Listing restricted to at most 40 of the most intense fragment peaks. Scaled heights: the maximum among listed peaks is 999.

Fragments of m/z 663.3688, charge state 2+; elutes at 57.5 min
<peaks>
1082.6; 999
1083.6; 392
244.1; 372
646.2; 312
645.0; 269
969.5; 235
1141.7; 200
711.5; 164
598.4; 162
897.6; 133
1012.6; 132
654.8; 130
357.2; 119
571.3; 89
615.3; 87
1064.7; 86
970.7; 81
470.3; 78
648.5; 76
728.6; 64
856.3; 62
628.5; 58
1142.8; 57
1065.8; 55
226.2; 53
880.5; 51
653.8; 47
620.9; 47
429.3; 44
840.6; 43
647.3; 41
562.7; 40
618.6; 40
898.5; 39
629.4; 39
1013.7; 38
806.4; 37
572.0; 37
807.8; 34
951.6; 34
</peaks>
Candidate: AIEDGEIQLIPK (near certain)
Molecular formula: C59H100N14O20
Calculated mass: 1324.7238 Da
Intensity explained: 76%
Backbone bonds with an ion: 9 of 11
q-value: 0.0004
Source protein: Valine--tRNA ligase (valS, A0A1M5ZU27)
Protein positions: 381-392
Taxon: Butyrivibrio fibrisolvens
Measured neutral mass: 1324.723 Da
Fragment assignments: 244.1: y2 +PK | 357.2: y3 +I | 470.3: y4 +L | 598.4: y5 +Q | 711.5: y6 +I | 840.6: y7 +E | 897.6: y8 +G | 1012.6: y9 +D | 1141.7: y10 +E | 571.3: y10++ | 429.3: b4 | 615.3: b6 +GE | 728.6: b7 +I | 856.3: b8 +Q | 969.5: b9 +L | 1082.6: b10 +I | 226.2: y2-H2O | 880.5: y8-NH3 | 951.6: b9-H2O | 1064.7: b10-H2O | 898.5: y8 13C | 970.7: b9 13C | 1013.7: y9 13C | 1065.8: b10-H2O 13C | 1083.6: b10 13C | 1142.8: y10 13C

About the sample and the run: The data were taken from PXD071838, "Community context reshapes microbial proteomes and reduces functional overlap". Proteolysis: trypsin. Fragmented by CID. Expect fragment mass errors of up to 0.5 m/z.